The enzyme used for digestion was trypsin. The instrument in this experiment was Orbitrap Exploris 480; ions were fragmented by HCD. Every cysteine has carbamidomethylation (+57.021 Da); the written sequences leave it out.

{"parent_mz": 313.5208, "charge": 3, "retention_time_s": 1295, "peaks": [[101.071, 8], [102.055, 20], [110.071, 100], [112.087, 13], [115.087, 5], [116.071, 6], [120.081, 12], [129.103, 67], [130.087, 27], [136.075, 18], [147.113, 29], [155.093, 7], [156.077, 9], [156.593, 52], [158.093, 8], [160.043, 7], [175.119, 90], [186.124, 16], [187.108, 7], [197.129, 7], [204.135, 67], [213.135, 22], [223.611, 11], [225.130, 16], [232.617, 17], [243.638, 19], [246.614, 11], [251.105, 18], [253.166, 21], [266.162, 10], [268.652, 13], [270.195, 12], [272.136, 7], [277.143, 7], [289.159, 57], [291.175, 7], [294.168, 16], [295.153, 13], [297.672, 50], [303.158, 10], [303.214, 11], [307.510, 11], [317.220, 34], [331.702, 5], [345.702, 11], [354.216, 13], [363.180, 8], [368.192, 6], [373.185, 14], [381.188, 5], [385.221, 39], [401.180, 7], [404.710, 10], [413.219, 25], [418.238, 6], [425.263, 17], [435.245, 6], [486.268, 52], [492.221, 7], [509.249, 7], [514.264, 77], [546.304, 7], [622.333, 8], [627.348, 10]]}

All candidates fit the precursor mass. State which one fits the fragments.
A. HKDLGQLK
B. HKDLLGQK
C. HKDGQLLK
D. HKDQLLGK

D

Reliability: 0.99
Peak identities:
101.071,Imm-Q
110.071,Imm-H
129.103,y1-H2O
130.087,y1-NH3
147.113,y1
186.124,y2-H2O
187.108,y2-NH3
204.135,y2
246.614,b4-NH3²⁺
266.162,b2
303.158,b5-NH3²⁺
317.220,y3
363.180,b3-H2O
381.188,b3
492.221,b4-NH3
509.249,b4
622.333,b5